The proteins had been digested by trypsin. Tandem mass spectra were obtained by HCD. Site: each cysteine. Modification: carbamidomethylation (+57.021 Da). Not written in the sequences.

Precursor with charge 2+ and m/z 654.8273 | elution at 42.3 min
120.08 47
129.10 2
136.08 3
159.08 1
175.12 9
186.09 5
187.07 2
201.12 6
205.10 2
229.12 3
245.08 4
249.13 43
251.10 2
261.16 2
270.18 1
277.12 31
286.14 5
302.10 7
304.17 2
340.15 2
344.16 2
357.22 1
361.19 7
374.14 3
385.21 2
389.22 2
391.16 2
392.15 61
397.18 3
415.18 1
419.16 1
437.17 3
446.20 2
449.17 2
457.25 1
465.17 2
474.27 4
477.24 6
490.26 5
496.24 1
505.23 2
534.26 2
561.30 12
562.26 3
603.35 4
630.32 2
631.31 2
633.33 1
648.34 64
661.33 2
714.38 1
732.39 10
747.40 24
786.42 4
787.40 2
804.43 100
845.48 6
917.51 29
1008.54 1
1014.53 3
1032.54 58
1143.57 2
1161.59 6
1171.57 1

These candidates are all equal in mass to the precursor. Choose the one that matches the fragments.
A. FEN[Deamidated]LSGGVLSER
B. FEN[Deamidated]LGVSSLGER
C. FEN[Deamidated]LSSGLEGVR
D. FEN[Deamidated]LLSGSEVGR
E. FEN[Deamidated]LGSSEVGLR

B: FEN[Deamidated]LGVSSLGER.

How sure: 0.99
Fragment annotation: 120.08 [imm F], 175.12 [y1], 201.12 [int(SL)], 229.12 [int(N[Deamidated]L)], 245.08 [int(EN[Deamidated])], 249.13 [a2], 270.18 [int(LGV)], 277.12 [b2], 286.14 [int(N[Deamidated]LG)], 304.17 [y2], 344.16 [y3-NH3], 357.22 [int(LGVS)], 361.19 [y3], 374.14 [b3-H2O], 385.21 [int(N[Deamidated]LGV)], 392.15 [b3], 415.18 [int(EN[Deamidated]LG)], 457.25 [y4-NH3], 474.27 [y4], 477.24 [a4], 505.23 [b4], 534.26 [a5], 561.30 [y5], 562.26 [b5], 630.32 [y6-H2O], 631.31 [y6-NH3], 633.33 [a6], 648.34 [y6], 661.33 [b6], 747.40 [y7], 786.42 [y8-H2O], 787.40 [y8-NH3], 804.43 [y8], 917.51 [y9], 1014.53 [y10-H2O], 1032.54 [y10], 1143.57 [y11-H2O], 1161.59 [y11]
Likely also present: ADDYIEITGAGGK (2+), giving 187.07 [b2], 261.16 [y3], 302.10 [b3], 389.22 [y5], 465.17 [b4], 490.26 [y6], 603.35 [y7], 732.39 [y8], 845.48 [y9], 1008.54 [y10]